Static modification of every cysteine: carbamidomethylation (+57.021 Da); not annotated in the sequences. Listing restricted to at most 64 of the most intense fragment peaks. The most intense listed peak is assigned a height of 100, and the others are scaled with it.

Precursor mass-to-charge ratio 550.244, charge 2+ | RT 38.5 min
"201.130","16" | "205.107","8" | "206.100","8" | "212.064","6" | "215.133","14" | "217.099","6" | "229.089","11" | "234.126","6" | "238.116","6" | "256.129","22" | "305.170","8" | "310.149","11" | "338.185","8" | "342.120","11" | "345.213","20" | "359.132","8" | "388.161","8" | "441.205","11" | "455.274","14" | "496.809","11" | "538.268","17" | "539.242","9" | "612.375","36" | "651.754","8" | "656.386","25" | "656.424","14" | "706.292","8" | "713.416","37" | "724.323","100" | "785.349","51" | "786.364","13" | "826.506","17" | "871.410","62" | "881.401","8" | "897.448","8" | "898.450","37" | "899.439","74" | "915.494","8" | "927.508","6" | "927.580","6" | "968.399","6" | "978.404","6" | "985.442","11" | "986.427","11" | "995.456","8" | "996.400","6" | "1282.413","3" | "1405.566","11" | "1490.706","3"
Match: NNFGESFER (very strong)
Mods: none; Calculated monoisotopic mass: 1098.4730 Da; Cleavages seen: 4 of 8; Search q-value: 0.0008; Precursor neutral mass: 1098.473 Da; Order not fixed by the main ion series: G4-E5, S6-R9
Fragment annotation:
b2-NH3	212.064
b2	229.089
b3-NH3	359.132
y4	538.268
y6	724.323
y7	871.410
y8-NH3	968.399
y8	985.442

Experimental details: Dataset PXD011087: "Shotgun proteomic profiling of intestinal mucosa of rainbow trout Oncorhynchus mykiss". The sample originates from Oncorhynchus mykiss. The protease used was trypsin. Data acquired on TripleTOF 5600.